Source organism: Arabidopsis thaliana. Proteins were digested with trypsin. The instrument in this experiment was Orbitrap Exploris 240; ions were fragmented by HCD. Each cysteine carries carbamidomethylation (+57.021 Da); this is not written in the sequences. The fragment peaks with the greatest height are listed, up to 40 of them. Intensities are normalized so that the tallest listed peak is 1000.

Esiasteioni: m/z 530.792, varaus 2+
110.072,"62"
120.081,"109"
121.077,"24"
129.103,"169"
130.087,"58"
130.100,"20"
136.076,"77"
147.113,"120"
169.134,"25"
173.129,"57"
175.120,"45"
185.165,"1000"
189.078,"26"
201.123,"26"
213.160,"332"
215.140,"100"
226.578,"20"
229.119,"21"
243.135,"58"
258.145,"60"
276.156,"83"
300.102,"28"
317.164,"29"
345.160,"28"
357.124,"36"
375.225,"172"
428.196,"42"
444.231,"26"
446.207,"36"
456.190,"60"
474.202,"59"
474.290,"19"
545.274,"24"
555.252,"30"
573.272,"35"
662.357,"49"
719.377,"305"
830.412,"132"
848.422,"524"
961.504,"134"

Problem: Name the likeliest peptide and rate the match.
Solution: VLEGMGVVEK
Conf.: confident

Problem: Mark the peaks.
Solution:
| m/z | ion |
|---|---|
| 129.103 | y1-H2O |
| 130.087 | y1-NH3 |
| 147.113 | y1 |
| 185.165 | a2 |
| 201.123 | internal VE-CO |
| 213.160 | b2 |
| 215.140 | internal LE-CO |
| 229.119 | internal VE |
| 243.135 | internal LE |
| 258.145 | y2-H2O |
| 276.156 | y2 |
| 345.160 | internal GMGV |
| 375.225 | y3 |
| 474.290 | y4 |
| 662.357 | y6 |
| 719.377 | y7 |
| 830.412 | y8-H2O |
| 848.422 | y8 |
| 961.504 | y9 |

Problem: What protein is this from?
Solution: Peptidyl-prolyl cis-trans isomerase CYP26-2, chloroplastic (CYP26-2, F4HTT6), residues 254 to 263; number of other genes with the same peptide: 3.

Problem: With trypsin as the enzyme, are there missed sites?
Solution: None were missed.

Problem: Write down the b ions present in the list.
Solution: b2.

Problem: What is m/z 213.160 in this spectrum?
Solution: The ion b2 gives the peak at m/z 213.160; it corresponds to the first 2 residues (VL), charge 1+.